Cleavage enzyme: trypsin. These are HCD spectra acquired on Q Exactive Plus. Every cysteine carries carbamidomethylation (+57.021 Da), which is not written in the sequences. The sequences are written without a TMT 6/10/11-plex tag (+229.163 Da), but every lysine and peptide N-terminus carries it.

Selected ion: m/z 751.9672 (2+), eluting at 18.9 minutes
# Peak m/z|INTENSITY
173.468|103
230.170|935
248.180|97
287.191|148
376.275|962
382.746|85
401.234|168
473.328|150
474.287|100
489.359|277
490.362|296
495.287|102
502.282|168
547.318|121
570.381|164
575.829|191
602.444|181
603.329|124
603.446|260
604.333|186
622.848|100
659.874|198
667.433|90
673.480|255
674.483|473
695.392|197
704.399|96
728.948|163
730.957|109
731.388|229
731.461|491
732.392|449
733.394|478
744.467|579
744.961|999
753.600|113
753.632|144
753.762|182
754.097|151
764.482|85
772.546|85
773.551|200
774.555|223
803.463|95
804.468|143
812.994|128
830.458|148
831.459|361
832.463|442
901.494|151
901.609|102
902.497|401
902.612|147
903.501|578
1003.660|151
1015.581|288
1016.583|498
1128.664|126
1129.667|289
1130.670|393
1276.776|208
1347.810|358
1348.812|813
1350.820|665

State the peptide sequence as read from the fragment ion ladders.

The precursor ion at m/z 751.9672 carries charge 2+, so its neutral mass is 1501.920 Da.

y series read C-terminus first; origin at water plus a proton (19.018):
y1 376.275: +357.257 = K(+229.16)
y2 489.359: +113.084 = L/I
y3 602.444: +113.085 = L/I
y4 673.480: +71.036 = A
y5 772.546: +99.066 = V
Last y ion to MH+: 730.38 = a gap, left open

b series, read from the N-terminus, beginning at a proton (1.007):
b1 287.191: +286.184 = G with the terminal +229.16
b2 401.234: +114.043 = N
b3 502.282: +101.048 = T
b4 603.329: +101.047 = T
b5 731.388: +128.059 = Q
b6 830.458: +99.070 = V
b7 901.494: +71.036 = A
Mass difference, last b ion to MH+ minus H2O: 583.42 = a gap, left open

Peptide matched to the spectrum: GNTTQVALIK, computed mass 1501.923 Da. The mass differences alone cannot distinguish L from I.

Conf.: very high
Ions assigned:
- intact tag, 230.17
- b1, 287.19
- y1, 376.28
- b2, 401.23
- a3, 474.29
- y2, 489.36
- b3, 502.28
- y3, 602.44
- b4, 603.33
- y4, 673.48
- b5, 731.39
- y5, 772.55
- b6, 830.46
- b7, 901.49